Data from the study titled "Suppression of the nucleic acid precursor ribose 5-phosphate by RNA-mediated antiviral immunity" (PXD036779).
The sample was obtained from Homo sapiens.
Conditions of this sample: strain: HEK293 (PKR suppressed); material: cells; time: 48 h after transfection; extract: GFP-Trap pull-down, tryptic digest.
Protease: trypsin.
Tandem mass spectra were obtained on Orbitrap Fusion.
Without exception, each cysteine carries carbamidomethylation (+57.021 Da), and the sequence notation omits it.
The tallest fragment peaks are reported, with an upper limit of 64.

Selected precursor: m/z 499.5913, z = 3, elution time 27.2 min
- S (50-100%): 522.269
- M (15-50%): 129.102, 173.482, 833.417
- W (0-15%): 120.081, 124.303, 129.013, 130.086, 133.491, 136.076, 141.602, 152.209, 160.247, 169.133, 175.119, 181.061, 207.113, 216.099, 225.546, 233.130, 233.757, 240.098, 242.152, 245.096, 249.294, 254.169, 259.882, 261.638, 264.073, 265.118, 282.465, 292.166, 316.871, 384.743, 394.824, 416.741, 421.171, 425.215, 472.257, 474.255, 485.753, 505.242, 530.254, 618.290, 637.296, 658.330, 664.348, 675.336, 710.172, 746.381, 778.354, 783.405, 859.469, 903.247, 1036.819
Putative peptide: KPM[Oxidation]YKPVDPYSR
ID confidence: good
Theoretical neutral mass: 1495.7493 Da | Bonds covered: 5 of 11 | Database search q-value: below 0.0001 | Protein: Double-stranded RNA-binding protein Staufen homolog 1 (STAU1, O95793) | Residues: 87-98 | Organism: Homo sapiens | Order not shown by the fragments: K1-K5, P6-V7, Y10-S11
Identified fragments: 522.269 = y4, 833.417 = y7, 637.296 = y5, 505.242 = y4-NH3, 136.076 = immonium Y, 175.119 = y1, 425.215 = y3, 261.638 = y4++, 245.096 = int PM[Oxidation], 472.257 = y8-H2O++, 664.348 = b5, 292.166 = int YK